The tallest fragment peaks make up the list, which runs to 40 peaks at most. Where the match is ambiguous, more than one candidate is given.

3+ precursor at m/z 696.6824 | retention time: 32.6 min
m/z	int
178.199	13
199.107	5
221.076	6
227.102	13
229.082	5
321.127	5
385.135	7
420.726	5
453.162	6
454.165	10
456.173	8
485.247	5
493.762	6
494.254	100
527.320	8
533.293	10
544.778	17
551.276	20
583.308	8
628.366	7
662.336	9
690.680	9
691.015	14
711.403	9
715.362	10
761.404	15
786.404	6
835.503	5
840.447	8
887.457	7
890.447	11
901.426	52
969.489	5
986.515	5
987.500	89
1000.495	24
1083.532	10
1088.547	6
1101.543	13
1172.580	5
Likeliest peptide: [Acetyl]-ADSSAKIADVTPEVEKKEE (secure)
Modifications: acetylation on the N-terminus | Chemical formula: C88H146N22O36 | Monoisotopic mass: 2087.0270 Da | Precursor mass error: -0.8 ppm | Intensity explained: 83% | Bond coverage: 10 of 18 | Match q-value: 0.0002 | Observed mass: 2087.025 Da
Identified fragments:
- y4+, 533.293
- y5+, 662.336
- y6+, 761.404
- y7+, 890.447
- y8+, 987.500
- y8++, 494.254
- y9+, 1088.547
- y9++, 544.778
- b2+, 229.082
- b7+, 715.362
- b8+, 786.404
- b9+, 901.426
- b10+, 1000.495
- b11+, 1101.543
- b11++, 551.276
- y8-H2O+, 969.489
- y8-H2O++, 485.247
- b4-H2O+, 385.135
- b5-H2O+, 456.173
- b11-H2O+, 1083.532
- precursor-H2O+++, 690.680
- int TP, 199.107
- int PE, 227.102
- int PEVEK, 583.308
- int PEVEKK, 711.403
- precursor-H2O+++ isotope, 691.015

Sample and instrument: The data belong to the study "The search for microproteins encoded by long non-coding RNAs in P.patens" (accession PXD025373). The specimen is from Physcomitrium patens. Conditions of this sample: material: gametophore; extract: endogenous peptides. No protease step here; the peptides were measured undigested. Note that the data were acquired on Q Exactive HF with HCD fragmentation.